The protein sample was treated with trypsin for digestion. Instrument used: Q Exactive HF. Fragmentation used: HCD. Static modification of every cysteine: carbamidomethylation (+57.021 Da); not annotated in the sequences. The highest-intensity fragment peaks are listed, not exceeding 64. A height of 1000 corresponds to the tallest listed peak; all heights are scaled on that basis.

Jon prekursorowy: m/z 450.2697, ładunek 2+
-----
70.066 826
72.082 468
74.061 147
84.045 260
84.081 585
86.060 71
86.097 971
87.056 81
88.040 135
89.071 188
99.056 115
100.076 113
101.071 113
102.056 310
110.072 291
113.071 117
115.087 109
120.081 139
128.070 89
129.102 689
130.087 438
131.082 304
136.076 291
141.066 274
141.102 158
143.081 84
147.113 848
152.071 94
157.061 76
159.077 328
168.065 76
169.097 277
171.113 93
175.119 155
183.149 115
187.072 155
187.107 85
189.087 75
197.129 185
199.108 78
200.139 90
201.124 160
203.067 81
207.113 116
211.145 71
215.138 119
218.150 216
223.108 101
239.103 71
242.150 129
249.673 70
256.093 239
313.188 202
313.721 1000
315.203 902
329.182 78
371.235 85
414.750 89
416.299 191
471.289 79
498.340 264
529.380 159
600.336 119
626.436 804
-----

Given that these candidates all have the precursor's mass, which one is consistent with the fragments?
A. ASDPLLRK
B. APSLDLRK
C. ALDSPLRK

Result: A, ASDPLLRK. Matched b and y ions by option: 8 for A, 4 for B and 3 for C.

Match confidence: firm
Fragment assignments:
70.07: immonium P
84.08: immonium K-NH3
86.10: immonium L/I
88.04: immonium D
129.10: y1-H2O
130.09: y1-NH3
131.08: a2
141.07: b2-H2O
147.11: y1
159.08: b2
183.15: int. PL-CO
203.07: int. SD
211.15: int. PL
256.09: b3-H2O
313.72: y5++
371.24: y6++
414.75: y7++
416.30: y3
529.38: y4
626.44: y5